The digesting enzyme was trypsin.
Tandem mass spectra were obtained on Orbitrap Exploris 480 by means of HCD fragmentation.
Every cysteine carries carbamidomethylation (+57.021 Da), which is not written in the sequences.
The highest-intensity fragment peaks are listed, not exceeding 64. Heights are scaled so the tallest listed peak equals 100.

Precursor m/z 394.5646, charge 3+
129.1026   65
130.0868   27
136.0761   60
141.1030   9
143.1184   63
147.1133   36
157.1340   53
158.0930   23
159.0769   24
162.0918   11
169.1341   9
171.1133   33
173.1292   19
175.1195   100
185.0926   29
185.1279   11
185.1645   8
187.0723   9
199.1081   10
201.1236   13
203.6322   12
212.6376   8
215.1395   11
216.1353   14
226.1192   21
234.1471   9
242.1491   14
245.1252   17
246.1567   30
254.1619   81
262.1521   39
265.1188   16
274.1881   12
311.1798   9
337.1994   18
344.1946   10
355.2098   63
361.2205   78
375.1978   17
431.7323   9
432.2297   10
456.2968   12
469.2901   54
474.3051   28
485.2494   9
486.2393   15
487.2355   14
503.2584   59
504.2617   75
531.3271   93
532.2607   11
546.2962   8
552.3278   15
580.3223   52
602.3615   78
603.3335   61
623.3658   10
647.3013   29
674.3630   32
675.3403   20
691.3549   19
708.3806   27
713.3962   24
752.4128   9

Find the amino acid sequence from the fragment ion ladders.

In neutral form, the 3+ precursor at m/z 394.5646 has a mass of 1180.672 Da.

y fragments, read from the C-terminus, starting with one water and one proton (19.018):
y1 175.1195: +156.1017 = R
y2 262.1521: +87.0326 = S
y3 361.2205: +99.0684 = V
y4 474.3051: +113.0846 = L/I
y5 531.3271: +57.0220 = G
y6 602.3615: +71.0344 = A
From the last y ion to the whole peptide (MH+): 579.32 = an unread stretch

b ladder, read from the N-terminal end, beginning with a proton (1.007):
b2 254.1619: +253.1546 = possibly P + R (order not shown)
b3 355.2098: +101.0479 = T
b5 580.3223: +225.1125 = possibly P + Q (order not shown)
b 708.3806: +128.0583 = possibly Q, or A + G (order not shown)

Together the steps give {253.1546}T{225.1125}AGLVSR, with each open stretch written as its mass. Leu and Ile weigh the same, so both are written L.

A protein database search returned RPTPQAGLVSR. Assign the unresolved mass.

RP accounts for the 253.1546 gap (calc. 253.154).
PQ accounts for the 225.1125 gap (calc. 225.111).
The whole peptide comes to 1180.668 Da, against 1180.672 measured.

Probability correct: 0.99
Annotated peaks: int GL-28 = 143.12, y1-17 = 158.09, int GL = 171.11, y1 = 175.12, int PT = 199.11, int PQ = 226.12, int AGL = 242.15, y2-17 = 245.13, b2 = 254.16, y2 = 262.15, b3-18 = 337.20, y3-17 = 344.19, b3 = 355.21, y3 = 361.22, y4-18 = 456.30, y4 = 474.31, y5 = 531.33, a5 = 552.33, b5 = 580.32, y6 = 602.36, b7-17 = 691.35, b7 = 708.38, y7-17 = 713.40